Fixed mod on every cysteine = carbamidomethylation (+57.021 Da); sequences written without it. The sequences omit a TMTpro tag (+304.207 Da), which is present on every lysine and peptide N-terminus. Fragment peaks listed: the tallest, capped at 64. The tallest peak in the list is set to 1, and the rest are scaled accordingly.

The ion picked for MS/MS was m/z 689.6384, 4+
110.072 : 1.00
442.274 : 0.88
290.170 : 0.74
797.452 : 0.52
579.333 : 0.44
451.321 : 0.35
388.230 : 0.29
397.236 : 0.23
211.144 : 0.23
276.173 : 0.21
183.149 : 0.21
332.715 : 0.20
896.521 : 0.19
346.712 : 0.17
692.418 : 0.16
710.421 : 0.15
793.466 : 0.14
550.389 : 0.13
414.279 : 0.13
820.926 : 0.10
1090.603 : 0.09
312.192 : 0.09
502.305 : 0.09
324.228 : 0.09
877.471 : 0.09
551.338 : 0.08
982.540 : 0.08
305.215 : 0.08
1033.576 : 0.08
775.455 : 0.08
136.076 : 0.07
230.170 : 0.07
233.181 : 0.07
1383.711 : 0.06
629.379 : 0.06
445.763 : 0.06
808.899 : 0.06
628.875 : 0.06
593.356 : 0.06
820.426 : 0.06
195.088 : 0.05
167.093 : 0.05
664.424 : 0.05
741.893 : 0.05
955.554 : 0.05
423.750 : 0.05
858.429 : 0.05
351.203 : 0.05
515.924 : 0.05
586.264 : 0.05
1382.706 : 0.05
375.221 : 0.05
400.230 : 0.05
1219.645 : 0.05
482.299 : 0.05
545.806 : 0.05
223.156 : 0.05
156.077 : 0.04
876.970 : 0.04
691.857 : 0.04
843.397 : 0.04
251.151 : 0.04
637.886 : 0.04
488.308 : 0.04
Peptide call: HHITPLLSAVYEGHVSCVK, probability 0.99
Mods: only the fixed ones | Matched intensity: 86% | Cleavages seen: 17 of 18 | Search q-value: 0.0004 | Protein: Myotrophin (MTPN, P58546) | Protein positions: 67-85 | Species: Homo sapiens | Order not shown by the fragments: S8-A9
Annotated peaks:
| m/z | ion |
|---|---|
| 110.072 | imm H |
| 136.076 | imm Y |
| 167.093 | int(GH-CO) |
| 183.149 | int(PL-CO) |
| 195.088 | int(GH) |
| 211.144 | int(PL) |
| 223.156 | int(HI-CO) |
| 251.151 | int(HI) |
| 290.170 | b2^2 |
| 305.215 | cleaved tag |
| 312.192 | int(ITP) |
| 324.228 | int(PLL) |
| 346.712 | b3^2 |
| 388.230 | b4-H2O^2 |
| 397.236 | b4^2 |
| 414.279 | a1 |
| 442.274 | b1 |
| 445.763 | b5^2 |
| 451.321 | y1 |
| 482.299 | int(PLLSA) |
| 502.305 | b6^2 |
| 545.806 | y7^2 |
| 550.389 | y2 |
| 551.338 | a2 |
| 579.333 | b2 |
| 593.356 | b8-H2O^2 |
| 628.875 | b9-H2O^2 |
| 629.379 | b9-H2O^2 13C |
| 637.886 | b9^2 |
| 664.424 | a3 |
| 691.857 | y9^2 |
| 692.418 | b3 |
| 710.421 | y3 |
| 775.455 | b4-H2O |
| 793.466 | b4 |
| 797.452 | y4 |
| 820.426 | y12^2 |
| 820.926 | y12^2 13C |
| 876.970 | y13^2 |
| 877.471 | y13^2 13C |
| 896.521 | y5 |
| 1033.576 | y6 |
| 1090.603 | y7 |
| 1219.645 | y8 |
| 1382.706 | y9 |
| 1383.711 | y9 13C |

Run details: The sample originates from Homo sapiens. Digestion protease: trypsin. MS2 spectra: HCD, acquired on Q Exactive HF.